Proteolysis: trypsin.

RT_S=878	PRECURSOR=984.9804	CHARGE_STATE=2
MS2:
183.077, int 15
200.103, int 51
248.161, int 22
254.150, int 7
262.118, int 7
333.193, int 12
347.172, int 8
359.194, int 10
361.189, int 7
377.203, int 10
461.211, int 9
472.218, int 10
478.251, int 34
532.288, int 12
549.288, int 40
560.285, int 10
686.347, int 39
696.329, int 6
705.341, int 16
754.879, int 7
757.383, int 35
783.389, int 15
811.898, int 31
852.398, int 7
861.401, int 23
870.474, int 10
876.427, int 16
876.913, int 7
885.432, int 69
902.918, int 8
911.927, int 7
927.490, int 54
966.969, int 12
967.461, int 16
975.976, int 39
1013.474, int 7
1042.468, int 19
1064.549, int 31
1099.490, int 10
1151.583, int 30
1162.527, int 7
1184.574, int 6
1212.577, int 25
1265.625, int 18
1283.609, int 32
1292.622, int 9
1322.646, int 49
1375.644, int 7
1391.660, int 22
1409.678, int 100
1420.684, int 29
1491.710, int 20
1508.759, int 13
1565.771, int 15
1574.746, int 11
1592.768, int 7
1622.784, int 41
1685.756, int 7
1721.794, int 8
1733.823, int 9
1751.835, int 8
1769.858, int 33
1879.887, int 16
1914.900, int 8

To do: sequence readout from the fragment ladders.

In neutral form, the 2+ precursor at m/z 984.9804 has a mass of 1967.946 Da.

y ions read from the C-terminal end; the starting point is water plus a proton (19.018):
y2 248.161: +229.143 = possibly K + T
y3 377.203: +129.042 = E
y4 478.251: +101.048 = T
y5 549.288: +71.037 = A
y6 686.347: +137.059 = H
y7 757.383: +71.036 = A
y8 870.474: +113.091 = L/I
y9 927.490: +57.016 = G
y10 1064.549: +137.059 = H
y11 1151.583: +87.034 = S
y12 1265.625: +114.042 = N
y13 1322.646: +57.021 = G
y14 1409.678: +87.032 = S
y15 1508.759: +99.081 = V
y16 1565.771: +57.012 = G
y17 1622.784: +57.013 = G
y18 1769.858: +147.074 = F
Gap between the last y ion and the whole peptide (MH+): 199.10 = possibly A + Q

The b ladder begins at 1.007 (a proton) and is read from the N-terminus:
b2 200.103: +199.096 = possibly A + Q
b3 347.172: +147.069 = F
b ion 461.211: +114.039 = a mass that would fit N, or G + G
b ion 560.285: +99.074 = V
b ion 1042.468: +482.183 = an unread stretch
b ion 1099.490: +57.022 = G
b ion 1212.577: +113.087 = L/I
b ion 1283.609: +71.032 = A
b ion 1420.684: +137.075 = H
b ion 1491.710: +71.026 = A
b ion 1592.768: +101.058 = T
b ion 1721.794: +129.026 = E
Remainder from the last b ion to MH+ minus water: 229.15 = possibly K + T

Result: (199.096 Da)FGGVSGNSHGLAHATE(229.143 Da), incomplete where a mass is shown. Leu and Ile weigh the same, so both are written L.

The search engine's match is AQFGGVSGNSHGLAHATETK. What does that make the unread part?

The gap of 199.096 is AQ, calculated 199.096.
The gap of 229.143 is TK, calculated 229.143.
The whole peptide comes to 1967.945 Da, against 1967.946 measured.

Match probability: 0.99
Assignments:
ion	m/z
b2-NH3	183.077
b2	200.103
y2	248.161
int(FGG)	262.118
b3	347.172
y3-H2O	359.194
int(FGGV)	361.189
y3	377.203
b5	461.211
y4	478.251
a6	532.288
y5	549.288
b6	560.285
y6	686.347
y14++	705.341
y15++	754.879
y7	757.383
y16++	783.389
y17++	811.898
b18-H2O++	852.398
b18++	861.401
y8	870.474
y18-H2O++	876.427
y18-NH3++	876.913
y18++	885.432
b19-H2O++	902.918
b19++	911.927
y9	927.490
prec-H2O++	975.976
b11	1042.468
y10	1064.549
b12	1099.490
y11	1151.583
a13	1184.574
b13	1212.577
y12	1265.625
b14	1283.609
y13	1322.646
y14-H2O	1391.660
y14	1409.678
b15	1420.684
b16	1491.710
y15	1508.759
y16	1565.771
b17-H2O	1574.746
b17	1592.768
y17	1622.784
b18	1721.794
y18-H2O	1751.835
y18	1769.858